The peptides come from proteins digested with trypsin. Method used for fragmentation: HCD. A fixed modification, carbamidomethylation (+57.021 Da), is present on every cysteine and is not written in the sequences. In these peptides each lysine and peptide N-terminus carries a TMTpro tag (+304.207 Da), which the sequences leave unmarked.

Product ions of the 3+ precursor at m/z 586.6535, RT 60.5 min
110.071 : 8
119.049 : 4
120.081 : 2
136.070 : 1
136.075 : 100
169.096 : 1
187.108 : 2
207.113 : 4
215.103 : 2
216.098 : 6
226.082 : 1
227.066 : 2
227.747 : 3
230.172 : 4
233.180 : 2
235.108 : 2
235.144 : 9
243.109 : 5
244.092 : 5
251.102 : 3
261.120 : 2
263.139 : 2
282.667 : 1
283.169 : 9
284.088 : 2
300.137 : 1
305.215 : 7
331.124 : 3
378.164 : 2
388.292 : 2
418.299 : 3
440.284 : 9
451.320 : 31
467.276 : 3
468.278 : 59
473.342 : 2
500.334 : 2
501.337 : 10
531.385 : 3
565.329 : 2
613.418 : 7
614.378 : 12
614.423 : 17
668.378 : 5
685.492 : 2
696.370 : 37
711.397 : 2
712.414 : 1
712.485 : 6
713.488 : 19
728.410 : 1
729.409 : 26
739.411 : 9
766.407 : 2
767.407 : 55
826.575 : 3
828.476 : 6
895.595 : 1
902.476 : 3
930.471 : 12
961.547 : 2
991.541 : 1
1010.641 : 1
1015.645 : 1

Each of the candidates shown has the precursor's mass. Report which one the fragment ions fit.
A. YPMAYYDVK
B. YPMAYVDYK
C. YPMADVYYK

YPMAYVDYK, labeled B. Counting the matched b and y ions gives 8 for A, 10 for B and 7 for C.

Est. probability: 99%
Matched peaks: immonium Y = 136.075; b1 = 468.278; b4 = 767.407; b3 = 696.370; y1 = 451.320; y3 = 729.409; y2 = 614.378; b5 = 930.471; a1 = 440.284; a4 = 739.411; internal YV-CO = 235.144; tag ion = 305.215; y4 = 828.476; a3 = 668.378; internal AY-CO = 207.113; a5 = 902.476; internal VD-CO = 187.108; y3-H2O = 711.397; internal AY = 235.108; internal YV = 263.139; internal VD = 215.103; b2 = 565.329; internal YVD = 378.164; y5 = 991.541; internal PMA = 300.137